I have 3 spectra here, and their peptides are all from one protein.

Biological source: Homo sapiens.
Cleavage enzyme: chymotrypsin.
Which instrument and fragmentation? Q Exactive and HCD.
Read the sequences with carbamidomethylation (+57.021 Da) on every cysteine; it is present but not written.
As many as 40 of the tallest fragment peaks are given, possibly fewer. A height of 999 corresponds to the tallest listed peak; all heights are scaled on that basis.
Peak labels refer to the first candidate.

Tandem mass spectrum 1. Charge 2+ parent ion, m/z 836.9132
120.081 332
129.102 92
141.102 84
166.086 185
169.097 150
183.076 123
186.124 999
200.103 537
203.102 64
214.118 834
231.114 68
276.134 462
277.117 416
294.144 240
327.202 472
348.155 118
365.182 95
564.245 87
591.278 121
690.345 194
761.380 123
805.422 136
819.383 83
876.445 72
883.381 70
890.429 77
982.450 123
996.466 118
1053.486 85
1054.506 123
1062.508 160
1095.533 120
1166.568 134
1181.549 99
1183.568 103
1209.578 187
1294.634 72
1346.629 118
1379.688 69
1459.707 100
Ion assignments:
y1 +F: 166.086
y2 +Q: 294.144
y3 +A: 365.182
y10: 1183.568
y11 +Y: 1346.629
y12 +L: 1459.707
b2 +NV: 214.118
b3 +L: 327.202
b7: 876.445
b9 +GE: 1062.508
b10 +F: 1209.578
b12 +VA: 1379.688
b12^2+: 690.345
y2-H2O: 276.134
y2-NH3: 277.117
y3-NH3: 348.155
a2: 186.124
internal AQ: 200.103
imm F: 120.081
Match: NVLYEKEGEFVAQF
Conf.: high, 99%

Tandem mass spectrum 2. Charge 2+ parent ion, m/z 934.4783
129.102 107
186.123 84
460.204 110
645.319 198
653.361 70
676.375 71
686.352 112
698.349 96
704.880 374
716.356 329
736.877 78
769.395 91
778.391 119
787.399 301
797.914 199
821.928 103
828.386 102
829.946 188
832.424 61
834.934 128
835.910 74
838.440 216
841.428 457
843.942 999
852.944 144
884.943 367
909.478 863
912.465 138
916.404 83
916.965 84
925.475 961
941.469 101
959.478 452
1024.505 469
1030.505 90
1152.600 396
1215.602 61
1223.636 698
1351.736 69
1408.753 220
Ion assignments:
y5: 653.361
y7 +GQ: 838.440
y8 +A: 909.478
y9 +D: 1024.505
y10 +K: 1152.600
y11 +A: 1223.636
y12 +K: 1351.736
y12^2+: 676.375
y13 +G: 1408.753
y13^2+: 704.880
y14^2+ +E: 769.395
y15^2+ +G: 797.914
y16^2+ +S: 841.428
y17^2+ +S: 884.943
b5: 460.204
b7 +GK: 645.319
b8 +A: 716.356
b10 +KD: 959.478
b13 +AGQ: 1215.602
b14^2+ +R: 686.352
b15^2+ +T: 736.877
b16^2+ +T: 787.399
b17^2+ +I: 843.942
y16-H2O^2+: 832.424
b8-H2O: 698.349
b10-H2O: 941.469
b16-H2O^2+: 778.391
b17-H2O^2+: 834.934
precursor-H2O^2+: 925.475
internal GK: 186.123
Match: VSSGEGKAKDAGQRTTIY
Conf.: high, 99%

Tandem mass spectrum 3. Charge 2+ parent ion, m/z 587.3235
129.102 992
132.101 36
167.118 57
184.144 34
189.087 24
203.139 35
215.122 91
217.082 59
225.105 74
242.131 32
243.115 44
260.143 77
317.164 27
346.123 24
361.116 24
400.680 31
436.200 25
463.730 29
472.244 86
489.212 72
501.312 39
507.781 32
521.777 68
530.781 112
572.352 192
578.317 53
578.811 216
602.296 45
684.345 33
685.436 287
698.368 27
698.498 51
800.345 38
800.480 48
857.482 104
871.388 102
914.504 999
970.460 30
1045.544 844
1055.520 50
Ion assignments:
y1 +L: 132.101
y4 +NRV: 501.312
y5 +A: 572.352
y6 +I: 685.436
y8 +GD: 857.482
y9 +G: 914.504
y10 +M: 1045.544
b2 +KM: 260.143
b3 +G: 317.164
b5 +GD: 489.212
b6 +I: 602.296
b9^2+ +ANR: 472.244
b10^2+ +V: 521.777
b2-H2O: 242.131
b2-NH3: 243.115
b9-NH3^2+: 463.730
precursor-H2O^2+: 578.317
precursor-NH3^2+: 578.811
internal MGGD: 361.116
Match: KMGGDIANRVL
Conf.: high, 99%

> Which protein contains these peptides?
Proliferation-associated protein 2G4 (PA2G4, Q9UQ80).

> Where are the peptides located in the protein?
KMGGDIANRVL (22-32), VSSGEGKAKDAGQRTTIY (230-247), NVLYEKEGEFVAQF (306-319).

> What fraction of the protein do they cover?
Of 394 residues, they cover 43 (11%).